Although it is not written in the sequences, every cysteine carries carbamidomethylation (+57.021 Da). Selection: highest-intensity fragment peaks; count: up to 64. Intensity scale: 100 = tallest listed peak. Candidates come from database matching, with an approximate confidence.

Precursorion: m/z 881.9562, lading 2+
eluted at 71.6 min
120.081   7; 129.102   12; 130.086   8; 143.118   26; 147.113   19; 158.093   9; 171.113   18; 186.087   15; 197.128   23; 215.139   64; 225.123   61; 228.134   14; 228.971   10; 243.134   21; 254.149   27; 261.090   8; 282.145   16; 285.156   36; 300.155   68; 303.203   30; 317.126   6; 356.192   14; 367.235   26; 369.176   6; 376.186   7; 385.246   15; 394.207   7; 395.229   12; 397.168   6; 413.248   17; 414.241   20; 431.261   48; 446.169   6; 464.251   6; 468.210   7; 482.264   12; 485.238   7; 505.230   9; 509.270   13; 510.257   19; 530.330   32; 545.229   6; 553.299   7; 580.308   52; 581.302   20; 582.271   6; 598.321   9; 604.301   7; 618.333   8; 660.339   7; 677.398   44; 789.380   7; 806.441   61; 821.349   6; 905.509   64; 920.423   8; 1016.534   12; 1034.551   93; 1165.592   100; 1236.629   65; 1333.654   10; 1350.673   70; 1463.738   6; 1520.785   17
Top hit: ELGLNAMEVEFVQGVK
Confidence: 0.99
Mods: none | Matched intensity: 82% | Cleavages seen: 13 of 15 | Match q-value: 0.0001 | Order not fixed by the main ion series: E1-L2, G14-V15
Ion assignments: 1165.592 y10 | 1034.551 y9 | 1350.673 y12 | 300.155 b3 | 1236.629 y11 | 905.509 y8 | 215.139 a2 | 225.123 b2-H2O | 806.441 y7 | 580.308 b6-H2O | 431.261 y4 | 677.398 y6 | 285.156 GLN internal | 530.330 y5 | 303.203 y3 | 143.118 LG-CO internal | 243.134 b2 | 510.257 b5-NH3 | 147.113 y1 | 171.113 LG internal | 1520.785 y14 | 413.248 y4-H2O | 282.145 b3-H2O | 186.087 NA internal | 356.192 GLNA internal | 228.134 LN internal | 509.270 b5-H2O | 129.102 y1-H2O | 395.229 b4-H2O | 1016.534 y9-H2O | 1333.654 y12-NH3 | 505.230 EVEF internal | 598.321 b6 | 158.093 NA-CO internal | 130.086 y1-NH3 | 261.090 ME internal | 376.186 VEF internal | 120.081 imm(F) | 317.126 NAM internal | 446.169 NAME internal

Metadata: Sample details: organism: Metallosphaera javensis; material: whole cells; treatment: none (host monoculture). Enzyme used for proteolysis: trypsin. Measured on Orbitrap Exploris 480 (HCD).